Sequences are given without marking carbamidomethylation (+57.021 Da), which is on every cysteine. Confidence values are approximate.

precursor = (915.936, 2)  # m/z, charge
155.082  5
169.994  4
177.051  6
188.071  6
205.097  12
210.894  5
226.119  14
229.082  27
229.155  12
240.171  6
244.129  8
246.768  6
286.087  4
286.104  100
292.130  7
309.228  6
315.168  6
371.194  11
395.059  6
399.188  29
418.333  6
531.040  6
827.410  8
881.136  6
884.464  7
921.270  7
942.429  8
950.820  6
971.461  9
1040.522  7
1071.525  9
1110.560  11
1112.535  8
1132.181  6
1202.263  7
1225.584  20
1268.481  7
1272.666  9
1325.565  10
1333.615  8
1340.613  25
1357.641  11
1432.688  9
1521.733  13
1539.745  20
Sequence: [Acetyl]-GEGLVEQRQADDKASW (99%)
Bond coverage: 9 of 15
Source protein: NADH dehydrogenase [ubiquinone] 1 beta subcomplex subunit 10 (ndub-10, Q93831)
Order not shown by the fragments: G1-E2, E6-A10, K13-A14
Ions assigned: 205.097 [y1]; 292.130 [y2]; 1333.615 [y11]; 1432.688 [y12]; 229.082 [b2]; 286.104 [b3]; 399.188 [b4]; 1110.560 [b10]; 1225.584 [b11]; 1340.613 [b12]; 1539.745 [b14]; 1521.733 [b14-18]; 371.194 [a4]; 244.129 [internal-DK]; 315.168 [internal-DKA]

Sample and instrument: Sample origin: Caenorhabditis elegans. Recorded for this sample: strain: syp-4::ha(ie29); gfp::cosa-1(meIs8); genotype: HA-tagged SYP-4, GFP-tagged COSA-1; material: meiotic nuclei from germline; time: young adult (48 hours after L1); medium: peptone-enriched nematode growth medium with E. coli OP50; treatment: bait: anti-HA antibody (SYP-4::HA); extract: anti-HA immunoprecipitation, in-gel digestion. Protease used: chymotrypsin.